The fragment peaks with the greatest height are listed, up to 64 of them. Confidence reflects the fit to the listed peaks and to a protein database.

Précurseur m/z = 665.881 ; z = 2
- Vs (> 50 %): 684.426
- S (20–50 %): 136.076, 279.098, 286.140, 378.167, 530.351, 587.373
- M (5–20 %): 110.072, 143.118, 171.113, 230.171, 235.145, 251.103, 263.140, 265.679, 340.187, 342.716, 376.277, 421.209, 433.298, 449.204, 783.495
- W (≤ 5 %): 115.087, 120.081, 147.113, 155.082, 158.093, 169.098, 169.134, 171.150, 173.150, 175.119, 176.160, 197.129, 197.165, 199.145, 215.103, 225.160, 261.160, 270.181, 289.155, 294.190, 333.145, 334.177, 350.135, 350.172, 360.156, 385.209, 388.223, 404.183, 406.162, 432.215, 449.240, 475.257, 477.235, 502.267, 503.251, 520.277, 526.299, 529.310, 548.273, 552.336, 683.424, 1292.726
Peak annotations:
  684.426 y5
  286.140 b3
  587.373 y4
  530.351 y3
  378.167 internal VDY
  279.098 internal DY
  136.076 imm. Y
  171.113 b2
  449.204 b4
  251.103 internal DY-CO
  230.171 intact tag
  421.209 a4
  143.118 a2
  376.277 y1
  783.495 y6
  263.140 internal YV
  433.298 y2
  235.145 internal YV-CO
  342.716 y5²⁺
  520.277 a5
  155.082 internal PG
  548.273 b5
  477.235 internal VDYV
  215.103 internal VD
  199.145 internal VV
  171.150 internal VV-CO
  169.134 internal VP-CO
  197.129 internal VP
Assignment: AVDYVVPGPGK[TMT6plex]
Posterior probability: 99%
Mods: a TMT 6/10/11-plex tag on K11
Molecular formula: C59[13C]4H100N13[15N]O17
Calculated mass: 1329.7495 Da
Matched intensity: 83%
Cleavages seen: 9 of 10
Neutral mass: 1329.747 Da
Residues whose order the peaks leave open: A1-V2

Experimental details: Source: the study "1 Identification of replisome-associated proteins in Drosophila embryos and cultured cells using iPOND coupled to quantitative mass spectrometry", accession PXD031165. This sample is of Drosophila melanogaster origin. Sample conditions: extract: iPOND streptavidin pull-down of EdU-labelled nascent chromatin; multiplexed conditions: EdU pulse and thymidine chase replicates. Proteolysis: trypsin. Spectra were acquired by HCD fragmentation.